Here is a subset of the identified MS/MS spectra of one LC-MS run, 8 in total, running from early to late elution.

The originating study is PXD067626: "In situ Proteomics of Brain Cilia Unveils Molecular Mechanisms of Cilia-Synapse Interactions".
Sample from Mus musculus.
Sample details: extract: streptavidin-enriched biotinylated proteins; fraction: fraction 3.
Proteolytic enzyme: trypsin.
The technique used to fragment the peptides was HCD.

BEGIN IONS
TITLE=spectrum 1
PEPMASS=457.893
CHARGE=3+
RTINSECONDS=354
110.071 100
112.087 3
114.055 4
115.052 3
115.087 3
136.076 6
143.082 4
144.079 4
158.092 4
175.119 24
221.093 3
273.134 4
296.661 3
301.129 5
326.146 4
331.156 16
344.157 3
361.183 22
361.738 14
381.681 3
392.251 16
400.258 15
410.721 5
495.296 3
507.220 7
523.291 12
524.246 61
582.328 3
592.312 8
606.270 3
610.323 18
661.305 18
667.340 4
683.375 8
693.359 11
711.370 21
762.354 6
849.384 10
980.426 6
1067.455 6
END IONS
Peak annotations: 175.119: y1 +R, 361.183: y3 +GE, 524.246: y4 +Y, 661.305: y5 +H, 331.156: y5(2+), 762.354: y6 +T, 381.681: y6(2+), 849.384: y7 +S, 980.426: y8 +M, 392.251: b1 +(+304.21)-S, 523.291: b2 +M, 610.323: b3 +S, 711.370: b4 +T, 158.092: y1-NH3, 344.157: y3-NH3, 507.220: y4-NH3, 592.312: b3-H2O, 693.359: b4-H2O, 495.296: a2, 582.328: a3, 683.375: a4, 221.093: internal YG, 273.134: internal HY-CO, 301.129: internal HY, 326.146: internal STH, 110.071: Imm-H, 112.087: Imm-R-NH3, 136.076: Imm-Y
Peptide call: (+304.21)-SMSTHYGER, 99%
Modifications: a TMTpro tag on the N-terminus
Protein match: Low-density lipoprotein receptor-related protein 2 (Lrp2, A2ARV4)

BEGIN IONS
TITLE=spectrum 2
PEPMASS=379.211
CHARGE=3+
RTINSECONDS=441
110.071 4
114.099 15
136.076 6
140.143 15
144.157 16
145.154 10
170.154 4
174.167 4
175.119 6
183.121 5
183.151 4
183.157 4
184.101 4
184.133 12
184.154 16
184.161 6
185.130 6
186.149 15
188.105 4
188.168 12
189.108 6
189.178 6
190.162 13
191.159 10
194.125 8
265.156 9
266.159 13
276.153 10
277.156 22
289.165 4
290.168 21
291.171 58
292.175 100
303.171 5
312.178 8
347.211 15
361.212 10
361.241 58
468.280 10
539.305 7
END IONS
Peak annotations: 175.119: y1 +R, 312.178: y2 +H, 539.305: y5 +GGI, 468.280: b1 +(+304.21)-Y, 110.071: Imm-H, 136.076: Imm-Y
Peptide call: (+304.21)-YEGGIHR, 90%
Modifications: a TMTpro tag on the N-terminus
Protein match: Peptide chain release factor 1, mitochondrial (Mtrf1, Q8K126)

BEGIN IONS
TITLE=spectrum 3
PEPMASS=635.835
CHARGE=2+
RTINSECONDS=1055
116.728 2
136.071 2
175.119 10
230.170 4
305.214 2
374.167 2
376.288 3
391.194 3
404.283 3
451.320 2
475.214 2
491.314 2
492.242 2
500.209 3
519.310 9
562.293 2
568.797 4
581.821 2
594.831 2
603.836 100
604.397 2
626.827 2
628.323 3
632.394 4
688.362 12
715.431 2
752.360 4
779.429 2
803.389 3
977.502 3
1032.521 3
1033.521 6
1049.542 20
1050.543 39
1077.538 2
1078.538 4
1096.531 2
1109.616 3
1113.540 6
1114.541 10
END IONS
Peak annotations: 175.119: y1 +R, 391.194: y3 +SE, 492.242: y4 +T, 752.360: y6 +LM(+15.99), 404.283: b1 +(+304.21)-V, 519.310: b2 +D, 632.394: b3 +L, 779.429: b4 +M(+15.99), 374.167: y3-NH3, 475.214: y4-NH3, 688.362: y6-CH4SO, 803.389: y7-CH4SO, 715.431: b4-CH4SO, 1078.538: b7-H2O, 376.288: a1, 491.314: a2, 604.397: a3, 603.836: prec-CH4SO(2+), 626.827: prec-H2O(2+), 305.214: cleaved tag
Peptide call: (+304.21)-VDLM(+15.99)TSER, 99%
Modifications: a TMTpro tag on the N-terminus and oxidation on M4
Protein match: G protein-regulated inducer of neurite outgrowth 1 (Gprin1, Q3UNH4)

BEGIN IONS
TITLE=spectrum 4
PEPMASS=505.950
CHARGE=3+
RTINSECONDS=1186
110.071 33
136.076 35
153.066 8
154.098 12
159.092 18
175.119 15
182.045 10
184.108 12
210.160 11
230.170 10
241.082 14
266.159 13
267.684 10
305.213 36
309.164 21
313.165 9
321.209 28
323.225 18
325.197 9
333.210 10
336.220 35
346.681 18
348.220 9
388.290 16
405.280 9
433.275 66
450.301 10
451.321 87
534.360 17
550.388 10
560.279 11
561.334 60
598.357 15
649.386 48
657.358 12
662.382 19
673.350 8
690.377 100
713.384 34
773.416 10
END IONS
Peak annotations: 451.321: y1 +K(+304.21), 598.357: y2 +M(+15.99), 713.384: y3 +D, 433.275: b1 +(+304.21)-Q, 561.334: b2 +Q, 690.377: b3 +E, 534.360: y2-CH4SO, 649.386: y3-CH4SO, 673.350: b3-NH3, 405.280: a1, 662.382: a3, 305.213: cleaved tag
Peptide call: (+304.21)-QQEIDM(+15.99)K(+304.21), 99%
Modifications: a TMTpro tag on the N-terminus, oxidation on M6 and a TMTpro tag on K7
Protein match: Unconventional myosin-VI (Myo6, Q64331)

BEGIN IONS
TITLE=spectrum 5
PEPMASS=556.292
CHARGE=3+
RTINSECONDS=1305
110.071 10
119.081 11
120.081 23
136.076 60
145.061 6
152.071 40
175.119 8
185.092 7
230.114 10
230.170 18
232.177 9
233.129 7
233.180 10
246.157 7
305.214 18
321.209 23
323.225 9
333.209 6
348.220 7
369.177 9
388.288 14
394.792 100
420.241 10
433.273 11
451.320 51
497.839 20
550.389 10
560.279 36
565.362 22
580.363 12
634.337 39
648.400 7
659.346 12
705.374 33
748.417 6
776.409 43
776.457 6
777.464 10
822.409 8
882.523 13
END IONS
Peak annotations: 451.320: y1 +K(+304.21), 565.362: y2 +N, 420.241: b1 +(+304.21)-D, 634.337: b3 +VD, 648.400: y3-CH4SO, 136.076: Imm-Y, 305.214: cleaved tag
Peptide call: (+304.21)-DVDSAYM(+15.99)NK(+304.21), 90%; or (+304.21)-DVDASYM(+15.99)NK(+304.21), 5%
The order of two neighbouring residues is in doubt.
Modifications: a TMTpro tag on the N-terminus, oxidation on M7 and a TMTpro tag on K9
Protein match: Keratin, type II cytoskeletal 75 (Krt75, Q8BGZ7)

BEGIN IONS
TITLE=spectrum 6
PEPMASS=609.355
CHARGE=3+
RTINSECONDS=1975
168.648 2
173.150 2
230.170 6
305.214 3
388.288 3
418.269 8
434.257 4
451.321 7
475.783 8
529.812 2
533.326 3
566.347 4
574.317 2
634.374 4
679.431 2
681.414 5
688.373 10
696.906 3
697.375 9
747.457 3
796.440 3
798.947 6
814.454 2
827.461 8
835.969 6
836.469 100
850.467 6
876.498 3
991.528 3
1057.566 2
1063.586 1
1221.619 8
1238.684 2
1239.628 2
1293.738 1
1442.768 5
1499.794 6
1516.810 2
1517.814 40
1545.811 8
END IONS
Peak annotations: 451.321: y1 +K(+304.21), 566.347: y2 +D, 679.431: y3 +L, 418.269: y4(2+) +R, 475.783: y5(2+) +D, 1293.738: y8 +TLE, 696.906: y9(2+) +V, 434.257: b1 +(+304.21)-E, 533.326: b2 +V, 634.374: b3 +T, 747.457: b4 +L, 876.498: b5 +E, 991.528: b6 +D, 574.317: b7(2+) +R, 688.373: b9(2+) +LD, 305.214: cleaved tag
Peptide call: (+304.21)-EVTLEDRLDK(+304.21), 99%
Modifications: a TMTpro tag on the N-terminus and a TMTpro tag on K10
Protein match: Complement C3 (C3, Q2UVX4)

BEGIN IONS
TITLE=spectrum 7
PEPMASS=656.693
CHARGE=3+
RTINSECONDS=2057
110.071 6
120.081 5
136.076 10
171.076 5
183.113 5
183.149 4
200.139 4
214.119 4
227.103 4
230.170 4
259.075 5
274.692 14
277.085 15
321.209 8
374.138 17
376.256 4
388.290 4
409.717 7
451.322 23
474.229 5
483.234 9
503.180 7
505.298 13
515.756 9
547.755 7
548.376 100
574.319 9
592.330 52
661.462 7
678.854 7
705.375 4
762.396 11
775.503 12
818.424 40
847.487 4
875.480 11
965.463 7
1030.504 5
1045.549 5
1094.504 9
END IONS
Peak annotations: 451.322: y1 +K(+304.21), 548.376: y2 +P, 274.692: y2(2+), 661.462: y3 +L, 775.503: y4 +N, 376.256: b1 +(+304.21)-A, 505.298: b2 +E, 592.330: b3 +S, 818.424: b5 +PE, 965.463: b6 +M(+15.99), 1094.504: b7 +E, 574.319: b3-H2O, 1030.504: b7-CH4SO, 214.119: internal VN, 227.103: internal PE, 259.075: internal EM(+15.99)-H2O, 277.085: internal EM(+15.99), 374.138: internal PEM(+15.99), 503.180: internal PEM(+15.99)E
Peptide call: (+304.21)-AESPEM(+15.99)EVNLPK(+304.21), 99%
Modifications: a TMTpro tag on the N-terminus, oxidation on M6 and a TMTpro tag on K12
Protein match: AHNAK nucleoprotein (Ahnak, E9Q616)

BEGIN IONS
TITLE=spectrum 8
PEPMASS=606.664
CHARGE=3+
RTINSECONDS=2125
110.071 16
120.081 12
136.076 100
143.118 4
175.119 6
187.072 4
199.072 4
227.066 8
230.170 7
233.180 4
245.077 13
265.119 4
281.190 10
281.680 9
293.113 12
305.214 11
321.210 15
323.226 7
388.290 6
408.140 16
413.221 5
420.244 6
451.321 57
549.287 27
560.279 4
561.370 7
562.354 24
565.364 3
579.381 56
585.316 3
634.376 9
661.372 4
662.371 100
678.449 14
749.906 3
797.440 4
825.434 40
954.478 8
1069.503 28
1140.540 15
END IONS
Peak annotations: 451.321: y1 +K(+304.21), 579.381: y2 +Q, 678.449: y3 +V, 420.244: b1 +(+304.21)-D, 549.287: b2 +E, 662.371: b3 +L, 825.434: b4 +Y, 954.478: b5 +E, 1069.503: b6 +D, 1140.540: b7 +A, 561.370: y2-H2O, 562.354: y2-NH3, 281.680: y2-NH3(2+), 634.376: a3, 797.440: a4, 187.072: internal DA, 227.066: internal ED-H2O, 245.077: internal ED, 265.119: internal YE-CO, 293.113: internal YE, 408.140: internal YED, 136.076: Imm-Y, 305.214: cleaved tag
Peptide call: (+304.21)-DELYEDAVQK(+304.21), 99%
Modifications: a TMTpro tag on the N-terminus and a TMTpro tag on K10
Protein match: Peroxisomal acyl-coenzyme A oxidase 2 (Acox2, Q9QXD1)